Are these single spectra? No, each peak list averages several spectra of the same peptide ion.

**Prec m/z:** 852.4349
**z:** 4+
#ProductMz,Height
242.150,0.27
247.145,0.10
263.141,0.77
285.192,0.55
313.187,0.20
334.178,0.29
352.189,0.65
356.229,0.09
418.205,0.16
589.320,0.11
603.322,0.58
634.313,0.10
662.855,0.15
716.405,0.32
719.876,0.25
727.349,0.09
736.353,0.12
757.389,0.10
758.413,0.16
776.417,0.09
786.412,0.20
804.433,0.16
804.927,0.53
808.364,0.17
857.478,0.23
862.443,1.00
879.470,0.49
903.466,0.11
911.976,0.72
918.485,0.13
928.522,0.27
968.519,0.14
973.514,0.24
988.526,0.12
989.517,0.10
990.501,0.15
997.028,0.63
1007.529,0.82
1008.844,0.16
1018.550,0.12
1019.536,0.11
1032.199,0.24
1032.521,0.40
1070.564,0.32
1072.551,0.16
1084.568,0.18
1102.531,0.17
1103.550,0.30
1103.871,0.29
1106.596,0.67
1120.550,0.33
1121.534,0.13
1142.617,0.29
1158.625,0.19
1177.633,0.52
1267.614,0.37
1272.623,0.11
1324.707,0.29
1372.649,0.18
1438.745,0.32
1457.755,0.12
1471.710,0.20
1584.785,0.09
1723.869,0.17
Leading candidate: VGGVATYRNSN[Deamidated]FFGLVDGLNFAVQYLGKNER
Probability: 80%
Could also be: VGGVATYRN[Deamidated]SNFFGLVDGLNFAVQYLGKNER, 20%
Same sequence; the site is what is uncertain.
Organism: Escherichia coli
Identified fragments, assuming the first: 285.192 is a4 | 313.187 is b4 | 334.178 is int. YLG | 418.205 is y3 | 589.320 is y10²⁺ | 603.322 is y5 | 634.313 is b12²⁺ | 662.855 is y11²⁺ | 716.405 is y6 | 719.876 is y12²⁺ | 727.349 is b14-H2O²⁺ | 736.353 is b14²⁺ | 776.417 is y13²⁺ | 804.433 is b8 | 804.927 is y14²⁺ | 862.443 is y15²⁺ | 879.470 is y7 | 903.466 is y16-NH3²⁺ | 911.976 is y16²⁺ | 918.485 is b9 | 968.519 is y17²⁺ | 988.526 is y18-NH3²⁺ | 989.517 is y8-H2O | 990.501 is y8-NH3 | 997.028 is y18²⁺ | 1007.529 is y8 | 1070.564 is y19²⁺ | 1102.531 is b11-H2O | 1106.596 is y9 | 1120.550 is b11 | 1177.633 is y10 | 1267.614 is b12 | 1324.707 is y11 | 1438.745 is y12 | 1471.710 is b14 | 1584.785 is b15 | 1723.869 is y15

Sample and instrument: Source organism: Escherichia coli. Fragmentation by HCD.